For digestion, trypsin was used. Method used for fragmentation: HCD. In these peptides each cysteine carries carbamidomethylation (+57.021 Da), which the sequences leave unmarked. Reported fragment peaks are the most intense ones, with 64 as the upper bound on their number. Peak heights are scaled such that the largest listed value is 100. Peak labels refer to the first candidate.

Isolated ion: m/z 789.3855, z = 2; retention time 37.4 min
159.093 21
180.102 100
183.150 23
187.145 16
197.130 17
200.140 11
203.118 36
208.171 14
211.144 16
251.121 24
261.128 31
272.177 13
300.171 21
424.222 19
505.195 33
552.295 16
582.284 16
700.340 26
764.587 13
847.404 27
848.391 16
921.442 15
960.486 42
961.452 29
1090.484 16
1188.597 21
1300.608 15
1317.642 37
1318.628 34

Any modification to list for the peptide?
Yes. Reportable: oxidation on M2.

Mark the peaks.
ion	m/z
b2-CH4SO	197.130
b2	261.128
y3	424.222
b4	505.195
y5	700.340
y6	847.404
y7	960.486
y9	1188.597
y10-NH3	1300.608
y10	1317.642

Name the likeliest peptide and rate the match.
IM(ox)EDILFFENYK (very strong, 99%)

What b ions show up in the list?
b2 and b4.

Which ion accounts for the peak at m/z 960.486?
What appears at m/z 960.486 is y7, namely the last 7 residues (LFFENYK), charge 1+.